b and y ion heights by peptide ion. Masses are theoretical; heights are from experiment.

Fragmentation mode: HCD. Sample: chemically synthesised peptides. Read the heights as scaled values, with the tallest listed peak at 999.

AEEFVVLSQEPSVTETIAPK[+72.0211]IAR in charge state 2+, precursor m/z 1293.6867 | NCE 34
BEGIN PEAKS
* [175.119]=629 = y1
* [201.087]=449 = b2
* [330.130]=713 = b3
* [477.198]=372 = b4
* [576.266]=402 = b5
* [656.409]=669 = y5
* [675.335]=342 = b6
* [727.446]=465 = y6
* [875.451]=219 = b8
* [941.578]=274 = y8
* [1171.668]=272 = y10
* [1454.821]=999 = y13
END PEAKS

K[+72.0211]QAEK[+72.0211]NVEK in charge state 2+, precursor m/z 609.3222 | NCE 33
BEGIN PEAKS
* [147.113]=118 = y1
* [276.155]=111 = y2
* [329.182]=329 = b2
* [365.193]=14 = b5++
* [375.224]=77 = y3
* [400.219]=105 = b3
* [422.214]=13 = b6++
* [471.748]=12 = b7++
* [489.267]=127 = y4
* [529.262]=45 = b4
* [689.383]=175 = y5
* [729.378]=25 = b5
* [818.425]=191 = y6
* [843.421]=47 = b6
* [889.463]=999 = y7
* [942.489]=25 = b7
* [1017.521]=198 = y8
* [1071.532]=5 = b8
END PEAKS

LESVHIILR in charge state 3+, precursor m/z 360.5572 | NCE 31
BEGIN PEAKS
* [144.605]=3 = y2++
* [175.119]=227 = y1
* [201.147]=6 = y3++
* [243.134]=127 = b2
* [257.689]=8 = y4++
* [283.650]=26 = b5++
* [288.203]=127 = y2
* [326.219]=999 = y5++
* [330.166]=10 = b3
* [340.192]=7 = b6++
* [375.753]=145 = y6++
* [401.287]=464 = y3
* [419.269]=421 = y7++
* [429.234]=2 = b4
* [453.276]=2 = b8++
* [483.790]=403 = y8++
* [514.371]=573 = y4
* [566.293]=56 = b5
* [651.430]=375 = y5
* [679.377]=10 = b6
* [750.498]=48 = y6
* [792.461]=2 = b7
* [837.531]=11 = y7
END PEAKS

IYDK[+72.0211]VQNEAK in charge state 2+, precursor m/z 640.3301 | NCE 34
BEGIN PEAKS
* [147.113]=140 = y1
* [218.150]=235 = y2
* [277.155]=153 = b2
* [347.193]=70 = y3
* [392.182]=57 = b3
* [444.743]=45 = y7++
* [461.235]=244 = y4
* [583.788]=31 = y9++
* [589.294]=374 = y5
* [592.298]=59 = b4
* [688.362]=477 = y6
* [819.425]=23 = b6
* [888.479]=316 = y7
* [1003.505]=999 = y8
* [1166.569]=331 = y9
END PEAKS

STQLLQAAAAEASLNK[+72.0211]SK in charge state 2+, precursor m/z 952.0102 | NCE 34
BEGIN PEAKS
* [147.113]=244 = y1
* [189.087]=87 = b2
* [234.145]=170 = y2
* [317.146]=999 = b3
* [430.230]=808 = b4
* [434.261]=400 = y3
* [543.314]=220 = b5
* [548.304]=611 = y4
* [661.388]=251 = y5
* [742.409]=177 = b7
* [748.420]=523 = y6
* [819.457]=397 = y7
* [948.500]=386 = y8
* [1019.537]=643 = y9
* [1090.574]=717 = y10
* [1161.611]=876 = y11
* [1232.648]=805 = y12
* [1242.632]=108 = b13
* [1360.707]=390 = y13
* [1473.791]=243 = y14
END PEAKS

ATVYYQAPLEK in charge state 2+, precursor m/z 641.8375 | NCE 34
BEGIN PEAKS
* [147.113]=209 = y1
* [173.092]=207 = b2
* [272.160]=141 = b3
* [276.155]=178 = y2
* [389.239]=44 = y3
* [424.729]=15 = y7++
* [435.224]=36 = b4
* [486.292]=999 = y4
* [506.261]=37 = y8++
* [557.329]=410 = y5
* [685.388]=250 = y6
* [848.451]=626 = y7
* [1011.515]=568 = y8
* [1110.583]=129 = y9
END PEAKS

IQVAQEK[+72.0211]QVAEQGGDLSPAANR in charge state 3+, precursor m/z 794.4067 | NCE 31
BEGIN PEAKS
* [175.119]=381 = y1
* [242.150]=760 = b2
* [264.648]=96 = y5++
* [289.162]=118 = y2
* [341.218]=334 = b3
* [360.199]=121 = y3
* [431.236]=109 = y4
* [435.240]=159 = b7++
* [479.241]=13 = y10++
* [499.269]=253 = b8++
* [528.289]=857 = y5
* [543.270]=102 = y11++
* [548.803]=149 = b9++
* [584.322]=71 = b10++
* [615.321]=616 = y6
* [643.310]=26 = y13++
* [669.357]=331 = b6
* [728.405]=462 = y7
* [769.894]=14 = b14++
* [827.408]=48 = b15++
* [843.432]=147 = y8
* [856.932]=7 = y16++
* [869.473]=236 = b7
* [900.453]=283 = y9
* [921.453]=11 = y17++
* [957.475]=999 = y10
* [997.531]=383 = b8
* [1021.001]=22 = y19++
* [1070.535]=141 = y20++
* [1085.533]=344 = y11
* [1096.600]=59 = b9
* [1214.576]=248 = y12
* [1285.613]=62 = y13
* [1296.679]=52 = b11
* [1384.682]=103 = y14
END PEAKS

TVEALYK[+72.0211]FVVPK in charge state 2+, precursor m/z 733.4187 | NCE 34
BEGIN PEAKS
* [147.113]=191 = y1
* [201.123]=699 = b2
* [244.166]=999 = y2
* [330.166]=313 = b3
* [343.234]=307 = y3
* [401.203]=185 = b4
* [442.302]=77 = y4
* [476.779]=17 = y7++
* [514.287]=67 = b5
* [589.371]=136 = y5
* [677.350]=74 = b6
* [789.487]=184 = y6
* [877.467]=23 = b7
* [952.550]=272 = y7
* [1065.634]=139 = y8
* [1136.671]=126 = y9
* [1265.714]=186 = y10
END PEAKS

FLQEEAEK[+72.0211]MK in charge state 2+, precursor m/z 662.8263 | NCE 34
BEGIN PEAKS
* [147.113]=720 = y1
* [261.160]=263 = b2
* [278.153]=280 = y2
* [389.218]=152 = b3
* [478.269]=605 = y3
* [524.253]=360 = b8++
* [607.312]=359 = y4
* [678.349]=699 = y5
* [807.392]=567 = y6
* [936.434]=999 = y7
* [1064.493]=605 = y8
* [1177.577]=132 = y9
END PEAKS

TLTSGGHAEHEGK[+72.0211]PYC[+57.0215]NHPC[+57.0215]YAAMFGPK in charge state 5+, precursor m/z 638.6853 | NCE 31
BEGIN PEAKS
* [147.113]=482 = y1
* [215.139]=999 = b2
* [244.166]=297 = y2
* [301.187]=547 = y3
* [316.187]=44 = b3
* [393.179]=60 = b12+++
* [448.255]=375 = y4
* [579.296]=85 = y5
* [589.265]=264 = b12++
* [639.792]=55 = y11++
* [650.333]=131 = y6
* [654.321]=122 = b7
* [671.632]=219 = y16+++
* [689.323]=67 = b13++
* [769.329]=27 = b20+++
* [776.828]=221 = y13++
* [779.340]=148 = y19+++
* [819.381]=16 = b15++
* [846.033]=70 = y21+++
* [847.362]=16 = b22+++
* [884.433]=312 = y8
* [906.886]=73 = y15++
* [929.734]=46 = y24+++
* [963.744]=43 = b25+++
* [991.459]=16 = b10
* [1120.502]=26 = b11
* [1177.523]=9 = b12
* [1812.766]=30 = y15
END PEAKS

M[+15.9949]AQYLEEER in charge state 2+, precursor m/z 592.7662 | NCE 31
BEGIN PEAKS
* [175.119]=372 = y1
* [219.080]=364 = b2
* [304.162]=325 = y2
* [338.169]=36 = y5++
* [347.138]=513 = b3
* [419.701]=20 = y6++
* [433.204]=243 = y3
* [483.730]=10 = y7++
* [510.202]=86 = b4
* [562.247]=507 = y4
* [623.286]=10 = b5
* [675.331]=608 = y5
* [752.328]=3 = b6
* [838.394]=999 = y6
* [966.453]=489 = y7
* [1037.490]=234 = y8
END PEAKS

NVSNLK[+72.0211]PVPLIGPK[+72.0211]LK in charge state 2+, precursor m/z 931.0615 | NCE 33
BEGIN PEAKS
* [147.113]=117 = y1
* [214.119]=249 = b2
* [260.197]=29 = y2
* [301.151]=26 = b3
* [415.194]=67 = b4
* [528.278]=235 = b5
* [557.366]=220 = y4
* [614.387]=486 = y5
* [727.471]=163 = y6
* [728.394]=53 = b6
* [937.608]=646 = y8
* [1036.677]=49 = y9
* [1133.729]=999 = y10
* [1333.845]=177 = y11
END PEAKS

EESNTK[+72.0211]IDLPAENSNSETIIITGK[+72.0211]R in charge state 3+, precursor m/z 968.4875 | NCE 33
BEGIN PEAKS
* [175.119]=270 = y1
* [259.092]=75 = b2
* [375.235]=47 = y2
* [432.257]=491 = y3
* [533.304]=688 = y4
* [561.215]=80 = b5
* [646.388]=844 = y5
* [759.472]=999 = y6
* [761.331]=92 = b6
* [872.556]=382 = y7
* [874.415]=112 = b7
* [901.468]=250 = y16++
* [973.604]=492 = y8
* [989.442]=105 = b8
* [1102.526]=128 = b9
* [1102.647]=260 = y9
* [1189.679]=312 = y10
* [1303.722]=154 = y11
* [1390.754]=127 = y12
* [1504.797]=82 = y13
END PEAKS

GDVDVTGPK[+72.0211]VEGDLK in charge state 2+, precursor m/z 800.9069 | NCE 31
BEGIN PEAKS
* [147.113]=343 = y1
* [173.056]=212 = b2
* [260.197]=298 = y2
* [272.124]=303 = b3
* [375.224]=80 = y3
* [387.151]=838 = b4
* [432.245]=457 = y4
* [479.266]=158 = y8++
* [486.219]=131 = b5
* [507.777]=265 = y9++
* [558.301]=99 = y10++
* [561.288]=386 = y5
* [585.288]=49 = b11++
* [587.267]=243 = b6
* [644.289]=63 = b7
* [660.356]=215 = y6
* [665.348]=127 = y12++
* [772.396]=94 = y14++
* [860.472]=100 = y7
* [957.525]=747 = y8
* [1014.547]=971 = y9
* [1115.594]=999 = y10
* [1169.568]=47 = b11
* [1214.663]=88 = y11
* [1329.690]=193 = y12
* [1454.701]=29 = b14
END PEAKS